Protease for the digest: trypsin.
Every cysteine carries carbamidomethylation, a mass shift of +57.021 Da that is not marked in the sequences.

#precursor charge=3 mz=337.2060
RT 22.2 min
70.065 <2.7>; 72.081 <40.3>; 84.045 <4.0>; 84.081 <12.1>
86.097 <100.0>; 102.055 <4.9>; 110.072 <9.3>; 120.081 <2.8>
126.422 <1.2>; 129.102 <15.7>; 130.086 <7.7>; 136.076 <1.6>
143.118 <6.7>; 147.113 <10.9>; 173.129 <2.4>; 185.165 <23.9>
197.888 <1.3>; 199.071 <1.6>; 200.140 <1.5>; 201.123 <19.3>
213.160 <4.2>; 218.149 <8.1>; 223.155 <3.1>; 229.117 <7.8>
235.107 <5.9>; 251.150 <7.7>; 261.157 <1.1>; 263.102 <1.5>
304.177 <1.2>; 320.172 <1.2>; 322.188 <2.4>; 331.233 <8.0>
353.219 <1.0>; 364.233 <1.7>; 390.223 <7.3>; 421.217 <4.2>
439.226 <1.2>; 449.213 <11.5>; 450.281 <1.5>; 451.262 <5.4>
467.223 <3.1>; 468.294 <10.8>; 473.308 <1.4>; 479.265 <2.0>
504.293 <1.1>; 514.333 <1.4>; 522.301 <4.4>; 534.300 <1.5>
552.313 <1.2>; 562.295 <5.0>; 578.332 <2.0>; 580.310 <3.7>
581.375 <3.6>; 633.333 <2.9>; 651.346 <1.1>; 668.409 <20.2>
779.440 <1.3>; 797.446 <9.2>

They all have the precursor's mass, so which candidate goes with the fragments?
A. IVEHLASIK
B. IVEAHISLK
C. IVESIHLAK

Pick C, IVESIHLAK. How many b and y ions does each candidate match? 5 for A, 4 for B and 8 for C.

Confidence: high, 99%
Annotated peaks: immonium V (72.081), immonium E-H2O (84.045), immonium K-NH3 (84.081), immonium L/I (86.097), immonium E (102.055), immonium H (110.072), y1-H2O (129.102), y1-NH3 (130.086), y1 (147.113), a2 (185.165), y2-H2O (200.140), y2-NH3 (201.123), b2 (213.160), y2 (218.149), int IH-CO (223.155), int VE (229.117), int IH (251.150), int HLA (322.188), y3 (331.233), int IHL (364.233), y7-H2O^2+ (390.223), y4-H2O (450.281), y4-NH3 (451.262), int ESIH (467.223), y4 (468.294), y5 (581.375), y6 (668.409), y7-H2O (779.440), y7 (797.446)